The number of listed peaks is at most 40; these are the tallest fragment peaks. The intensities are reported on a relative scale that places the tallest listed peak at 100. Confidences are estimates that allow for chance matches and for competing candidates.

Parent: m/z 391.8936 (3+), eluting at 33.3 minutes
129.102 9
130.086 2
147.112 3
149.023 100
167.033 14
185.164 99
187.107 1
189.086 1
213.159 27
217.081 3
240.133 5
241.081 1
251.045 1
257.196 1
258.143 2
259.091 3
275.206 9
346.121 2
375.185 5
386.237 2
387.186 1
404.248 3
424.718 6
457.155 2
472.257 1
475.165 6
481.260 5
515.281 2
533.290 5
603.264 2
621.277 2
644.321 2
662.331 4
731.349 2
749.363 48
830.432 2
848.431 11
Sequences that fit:
* LVIVSEEEKK (high, 99%)
Source protein: Gypsy retrotransposon integrase-like protein 1 (GIN1, Q9NXP7)
Organism: Homo sapiens
Neutral mass: 1172.659 Da
Fragment annotation:
m/z 147.112: y1
m/z 275.206: y2
m/z 404.248: y3
m/z 533.290: y4
m/z 662.331: y5
m/z 749.363: y6
m/z 375.185: y6^2
m/z 848.431: y7
m/z 424.718: y7^2
m/z 481.260: y8^2
m/z 213.159: b2
m/z 129.102: y1-H2O
m/z 130.086: y1-NH3
m/z 257.196: y2-H2O
m/z 386.237: y3-H2O
m/z 515.281: y4-H2O
m/z 258.143: y4-H2O^2
m/z 644.321: y5-H2O
m/z 731.349: y6-H2O
m/z 472.257: y8-H2O^2
m/z 185.164: a2
m/z 187.107: int(VS)
m/z 189.086: int(SE-CO)
m/z 217.081: int(SE)
m/z 241.081: int(EE-H2O)
m/z 259.091: int(EE)
m/z 346.121: int(SEE)
m/z 387.186: int(EEK)
m/z 475.165: int(SEEE)

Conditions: The sample was prepared from Homo sapiens. The proteins were cleaved with trypsin. The data were collected using HCD fragmentation.